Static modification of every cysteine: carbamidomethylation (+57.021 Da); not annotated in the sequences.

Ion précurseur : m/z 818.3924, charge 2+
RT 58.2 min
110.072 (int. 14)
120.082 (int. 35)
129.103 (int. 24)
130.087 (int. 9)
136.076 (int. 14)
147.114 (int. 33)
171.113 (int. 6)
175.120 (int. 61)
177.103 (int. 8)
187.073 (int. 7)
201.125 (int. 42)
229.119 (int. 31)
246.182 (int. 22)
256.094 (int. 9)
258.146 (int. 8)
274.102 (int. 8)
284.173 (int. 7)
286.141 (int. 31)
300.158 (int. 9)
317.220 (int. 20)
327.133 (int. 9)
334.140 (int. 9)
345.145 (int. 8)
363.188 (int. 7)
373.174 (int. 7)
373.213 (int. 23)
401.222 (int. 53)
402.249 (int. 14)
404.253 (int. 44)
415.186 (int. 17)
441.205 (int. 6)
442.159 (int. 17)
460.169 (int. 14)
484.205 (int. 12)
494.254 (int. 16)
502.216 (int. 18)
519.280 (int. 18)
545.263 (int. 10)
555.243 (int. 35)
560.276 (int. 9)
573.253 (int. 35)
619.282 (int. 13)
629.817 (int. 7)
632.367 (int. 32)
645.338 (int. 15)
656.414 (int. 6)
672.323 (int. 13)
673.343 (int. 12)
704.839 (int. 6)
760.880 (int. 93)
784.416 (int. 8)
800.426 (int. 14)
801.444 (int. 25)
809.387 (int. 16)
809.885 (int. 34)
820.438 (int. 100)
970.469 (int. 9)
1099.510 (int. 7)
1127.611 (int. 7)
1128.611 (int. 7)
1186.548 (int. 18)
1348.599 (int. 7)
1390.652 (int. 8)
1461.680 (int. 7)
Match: DLGFSEADRNENIR (almost certain, 99%)
Modified residues: none
Calculated monoisotopic mass: 1634.7649 Da
Mass error: +3.3 ppm
Share of listed intensity explained: 39%
Protein's organism: Candida albicans
Peak annotations: 760.880 y13^2; 175.120 y1; 201.125 a2; 120.082 imm(F); 809.885 precursor-NH3^2; 286.141 b3; 229.119 b2; 801.444 y6; 1186.548 y10-NH3; 809.387 precursor-H2O^2; 494.254 y8^2; 645.338 y5; 402.249 y3; 970.469 y8-NH3; 784.416 y6-NH3; 258.146 a3; 1390.652 y12-NH3; 1461.680 b13; 1348.599 b12; 1099.510 y9-NH3

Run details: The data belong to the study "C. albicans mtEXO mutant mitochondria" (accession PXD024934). This one is from Candida albicans. Recorded for this sample: material: isolated mitochondria; extract: FASP trypsin digest. Peptides were generated by digestion with trypsin. The instrument was LTQ Orbitrap Elite, and the fragmentation method was HCD.